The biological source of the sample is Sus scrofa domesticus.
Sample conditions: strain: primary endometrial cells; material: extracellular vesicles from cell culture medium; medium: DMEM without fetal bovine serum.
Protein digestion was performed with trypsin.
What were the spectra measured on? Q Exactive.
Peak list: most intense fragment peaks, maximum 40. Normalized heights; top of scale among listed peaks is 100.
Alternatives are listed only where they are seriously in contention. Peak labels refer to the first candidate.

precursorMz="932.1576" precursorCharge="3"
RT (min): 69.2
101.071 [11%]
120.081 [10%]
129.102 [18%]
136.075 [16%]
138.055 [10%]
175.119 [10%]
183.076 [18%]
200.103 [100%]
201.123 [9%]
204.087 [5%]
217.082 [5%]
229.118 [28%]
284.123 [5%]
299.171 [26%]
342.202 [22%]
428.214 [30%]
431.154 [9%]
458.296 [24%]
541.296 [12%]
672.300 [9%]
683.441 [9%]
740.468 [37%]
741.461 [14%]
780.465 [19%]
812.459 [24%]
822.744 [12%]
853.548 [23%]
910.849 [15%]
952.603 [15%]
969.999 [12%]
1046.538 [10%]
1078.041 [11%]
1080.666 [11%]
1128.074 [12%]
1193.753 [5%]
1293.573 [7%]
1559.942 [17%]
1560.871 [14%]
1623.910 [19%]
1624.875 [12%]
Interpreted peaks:
458.296	y4
683.441	y6 +PK
740.468	y7 +G
853.548	y8 +L
952.603	y9 +V
1080.666	y10 +Q
1193.753	y11 +I
1623.910	y15
812.459	y15(2+)
969.999	y18(2+) +GEE
1078.041	y20(2+) +TD
200.103	b2 +AQ
299.171	b3 +V
428.214	b4 +E
541.296	b5 +I
129.102	y1-18
780.465	y15-64(2+)
183.076	b2-17
201.123	internal VT
217.082	internal TD
229.118	internal VE
284.123	internal PAD
342.202	internal VEI
672.300	internal PADM[Oxidation]IQ
101.071	Imm-Q
Best hit: AQVEIVTDGEEPADM[Oxidation]IQVLGPKPTLK (0.99)
Modifications: oxidation on M15
Matched intensity: 74%
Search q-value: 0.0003
Order not shown by the fragments: A1-Q2, T7-D8, G9-E11, P12-M15, P21-K22, P23-K26